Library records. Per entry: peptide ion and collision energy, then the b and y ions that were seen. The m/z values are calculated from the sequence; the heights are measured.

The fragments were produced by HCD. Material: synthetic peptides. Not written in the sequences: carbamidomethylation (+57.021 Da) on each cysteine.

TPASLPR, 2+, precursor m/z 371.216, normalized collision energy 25
320.69   1.000 [y6 2+]
543.32   0.550 [y5]
472.29   0.330 [y4]
199.11   0.130 [b2]
640.38   0.120 [y6]
272.17   0.050 [y2]
385.26   0.050 [y3]
270.14   0.040 [b3]

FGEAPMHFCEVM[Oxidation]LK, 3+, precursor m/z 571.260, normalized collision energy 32
654.30   1.000 [y10 2+]
205.10   0.890 [b2]
782.85   0.810 [y13 2+]
147.11   0.690 [y1]
260.20   0.660 [y2]
689.82   0.650 [y11 2+]
540.25   0.530 [y8 2+]
334.14   0.370 [b3]
942.44   0.330 [y7]
407.23   0.220 [y3]
795.37   0.220 [y6]
1079.50   0.220 [y8]
506.30   0.130 [y4]
605.77   0.110 [y9 2+]
635.34   0.090 [y5]
754.34   0.090 [y12 2+]
1307.59   0.090 [y10]
405.18   0.080 [b4]
1210.54   0.070 [y9]
1305.54   0.060 [b11]
603.74   0.050 [b10 2+]

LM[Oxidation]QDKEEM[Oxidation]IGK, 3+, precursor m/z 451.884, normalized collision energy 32
204.13   1.000 [y2]
620.78   0.896 [y10 2+]
317.22   0.338 [y3]
147.11   0.312 [y1]
261.13   0.299 [b2]
722.34   0.286 [y6]
593.30   0.260 [y5]
547.26   0.234 [y9 2+]
483.23   0.195 [y8 2+]
464.25   0.182 [y4]
965.46   0.156 [y8]
425.72   0.143 [y7 2+]
850.43   0.117 [y7]
519.22   0.078 [b8 2+]
445.70   0.065 [b7 2+]
504.21   0.052 [b4]
890.39   0.052 [b7]
1037.43   0.052 [b8]
381.18   0.026 [b6 2+]
389.19   0.026 [b3]

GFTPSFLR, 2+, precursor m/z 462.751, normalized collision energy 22
619.36   1.000 [y5]
310.18   0.510 [y5 2+]
360.71   0.480 [y6 2+]
205.10   0.330 [b2]
306.14   0.320 [b3]
720.40   0.280 [y6]
522.30   0.100 [y4]
175.12   0.020 [y1]
435.27   0.020 [y3]
288.20   0.010 [y2]

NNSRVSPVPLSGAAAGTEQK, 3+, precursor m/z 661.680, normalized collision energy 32
854.45   1.000 [b8]
919.45   0.410 [y10]
562.28   0.220 [y5]
832.42   0.220 [y9]
633.32   0.180 [y6]
565.30   0.170 [y12 2+]
704.36   0.170 [y7]
1129.58   0.160 [y12]
476.25   0.150 [b9 2+]
378.19   0.140 [b7 2+]
658.33   0.110 [b6]
1032.53   0.100 [y11]
640.34   0.080 [b13 2+]
775.39   0.080 [y8]
147.11   0.070 [y1]
427.73   0.070 [b8 2+]
275.17   0.050 [y2]
532.80   0.050 [b10 2+]
505.26   0.040 [y4]
1064.58   0.040 [b10]
329.67   0.030 [b6 2+]
404.21   0.030 [y3]
416.71   0.030 [y9 2+]
571.29   0.020 [b5]
663.36   0.020 [y14 2+]
286.15   0.010 [b5 2+]